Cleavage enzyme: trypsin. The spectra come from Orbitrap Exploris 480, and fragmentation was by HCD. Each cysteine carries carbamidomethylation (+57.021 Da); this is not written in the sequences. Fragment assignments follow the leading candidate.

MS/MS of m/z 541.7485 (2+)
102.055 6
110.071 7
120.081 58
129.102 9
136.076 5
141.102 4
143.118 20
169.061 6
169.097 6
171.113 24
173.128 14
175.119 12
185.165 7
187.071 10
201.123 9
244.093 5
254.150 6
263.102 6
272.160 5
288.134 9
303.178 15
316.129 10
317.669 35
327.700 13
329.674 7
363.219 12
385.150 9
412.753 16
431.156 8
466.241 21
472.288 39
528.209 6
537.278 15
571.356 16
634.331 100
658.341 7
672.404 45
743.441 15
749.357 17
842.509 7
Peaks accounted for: 634.331 y6 | 120.081 imm. F | 317.669 y6²⁺ | 466.241 y4 | 749.357 y7 | 303.178 y3 | 537.278 y5 | 175.119 y1 | 187.071 b2 | 316.129 b3-H2O | 431.156 b4-H2O | 263.102 internal FD | 169.097 internal PA | 102.055 a1 | 169.061 b2-H2O | 528.209 b5-H2O | 136.076 imm. Y | 141.102 internal PA-CO
Shortlist:
  EGFDPAYGAR [99%]
Formula: C48H67N13O16
Precursor error: -0.4 ppm
Bonds covered: 7 of 9
Protein match: Chaperone protein ClpB (clpB, A0ABY3H8Q1)
Taxon: Streptomyces albidoflavus
Order taken from the database: E1-G2, G8-A9